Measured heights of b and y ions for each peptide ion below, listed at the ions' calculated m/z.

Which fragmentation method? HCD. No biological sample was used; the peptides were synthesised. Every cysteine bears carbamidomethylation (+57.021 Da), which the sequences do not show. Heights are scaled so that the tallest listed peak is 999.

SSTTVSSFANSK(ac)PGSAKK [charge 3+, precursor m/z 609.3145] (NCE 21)
175.071 160 b2
276.119 20 b3
294.179 20 y6++
377.167 20 b4
476.235 50 b5
515.288 40 y10++
587.351 80 y6
588.822 50 y11++
632.338 170 y12++
675.854 999 y13++
725.388 659 y14++
775.912 799 y15++
826.436 929 y16++
869.952 40 y17++

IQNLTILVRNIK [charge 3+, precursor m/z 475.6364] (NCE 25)
147.113 20 y1
242.150 150 b2
356.193 30 b3
371.750 10 y6++
428.292 20 y7++
478.816 90 y8++
530.341 20 y4
535.358 90 y9++
592.380 999 y10++
629.409 40 y5
656.409 529 y11++
742.493 50 y6
855.577 40 y7
956.625 60 y8

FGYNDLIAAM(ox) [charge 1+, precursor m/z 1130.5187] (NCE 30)
166.053 424 y1
237.090 575 y2
308.127 301 y3
368.160 205 b3
421.212 301 y4
482.203 370 b4
597.230 999 b5
710.314 712 b6
823.398 260 b7

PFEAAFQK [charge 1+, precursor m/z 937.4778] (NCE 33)
147.113 70 y1
245.128 519 b2
275.171 190 y2
374.171 999 b3
422.240 480 y3
445.208 869 b4
493.277 330 y4
516.245 789 b5
564.314 290 y5
663.314 320 b6
693.357 150 y6
791.372 110 b7
840.425 80 y7